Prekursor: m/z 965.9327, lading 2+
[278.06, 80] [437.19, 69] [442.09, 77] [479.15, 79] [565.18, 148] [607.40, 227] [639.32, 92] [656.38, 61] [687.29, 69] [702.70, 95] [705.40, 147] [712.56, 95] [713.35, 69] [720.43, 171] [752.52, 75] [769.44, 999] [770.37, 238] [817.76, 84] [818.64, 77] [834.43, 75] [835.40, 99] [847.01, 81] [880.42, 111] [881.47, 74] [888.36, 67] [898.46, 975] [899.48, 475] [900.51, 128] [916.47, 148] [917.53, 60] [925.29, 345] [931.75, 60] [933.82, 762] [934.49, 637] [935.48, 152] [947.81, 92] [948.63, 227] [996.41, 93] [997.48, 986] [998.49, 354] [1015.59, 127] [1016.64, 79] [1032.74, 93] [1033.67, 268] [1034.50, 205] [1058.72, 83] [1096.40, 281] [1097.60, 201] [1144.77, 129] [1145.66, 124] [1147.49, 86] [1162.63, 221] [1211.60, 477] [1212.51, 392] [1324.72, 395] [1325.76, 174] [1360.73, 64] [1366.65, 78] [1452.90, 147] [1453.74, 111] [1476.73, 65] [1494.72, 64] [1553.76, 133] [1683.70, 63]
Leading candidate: TM(ox)ETQLDVVEGM(ox)QFDR (99%)
Mods: oxidation on M2 and oxidation on M12 | Precursor error: +3.1 ppm | Matched intensity: 67% | Bonds covered: 11 of 15
Fragment ions: 769.44 y6+; 997.48 y8+; 898.46 y7+; 934.49 b8+; 1211.60 y10+; 899.48 y7+ iso1; 1324.72 y11+; 1212.51 y10+ iso1; 998.49 y8+ iso1; 1033.67 b9+; 770.37 y6+ iso1; 607.40 b5+; 1162.63 b10+; 1034.50 b9+ iso1; 1325.76 y11+ iso1; 720.43 b6+; 935.48 b8+ iso1; 916.47 b8-H2O+; 1452.90 y12+; 1553.76 y13+; 1015.59 b9-H2O+; 880.42 y7-H2O+; 1453.74 y12+ iso1; 835.40 b7+; 712.56 y5+; 479.15 b4+; 1366.65 b12+; 752.52 y6-NH3+; 437.19 y3+; 1476.73 b13-H2O+; 1494.72 b13+

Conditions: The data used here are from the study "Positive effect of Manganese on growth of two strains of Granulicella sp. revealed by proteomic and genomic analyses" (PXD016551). In terms of species, the sample is from Granulicella sp. Recorded for this sample: strain: WH15; genome: CP042596; material: cells (cytosolic protein extract); time: day 4 of growth; medium: PSYL5 medium. Digestion enzyme: trypsin. Acquisition: CID on LTQ Orbitrap Velos. Expect fragment mass errors of up to 0.5 m/z.